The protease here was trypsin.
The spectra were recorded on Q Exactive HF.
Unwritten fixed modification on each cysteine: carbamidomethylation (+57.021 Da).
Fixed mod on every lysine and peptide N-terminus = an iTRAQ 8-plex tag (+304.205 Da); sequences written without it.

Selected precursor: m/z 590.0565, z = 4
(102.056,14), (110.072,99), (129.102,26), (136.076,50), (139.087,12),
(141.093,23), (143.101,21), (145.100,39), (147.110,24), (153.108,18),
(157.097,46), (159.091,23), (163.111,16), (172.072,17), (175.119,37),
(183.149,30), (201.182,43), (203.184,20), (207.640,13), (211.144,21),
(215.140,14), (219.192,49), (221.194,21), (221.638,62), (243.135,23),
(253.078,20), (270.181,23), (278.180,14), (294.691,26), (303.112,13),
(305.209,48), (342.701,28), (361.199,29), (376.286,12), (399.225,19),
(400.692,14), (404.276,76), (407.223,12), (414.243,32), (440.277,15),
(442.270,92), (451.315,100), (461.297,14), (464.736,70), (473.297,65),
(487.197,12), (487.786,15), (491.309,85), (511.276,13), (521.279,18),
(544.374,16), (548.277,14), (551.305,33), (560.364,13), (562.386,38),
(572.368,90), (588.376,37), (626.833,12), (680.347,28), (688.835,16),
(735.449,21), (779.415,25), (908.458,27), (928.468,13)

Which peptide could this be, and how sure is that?
1) HIEEDLYDGM[+15.9949]VFHK - 99%

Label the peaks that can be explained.
451.315 = y1 | 110.072 = immonium H | 442.270 = b1 | 464.736 = b5²⁺ | 221.638 = b1²⁺ | 136.076 = immonium Y | 588.376 = y2 | 342.701 = b3²⁺ | 294.691 = y2²⁺ | 735.449 = y3 | 521.279 = b6²⁺ | 688.835 = b9²⁺ | 278.180 = b2²⁺ | 102.056 = immonium E | 928.468 = b5 | 511.276 = y6-NH3²⁺ | 407.223 = b4²⁺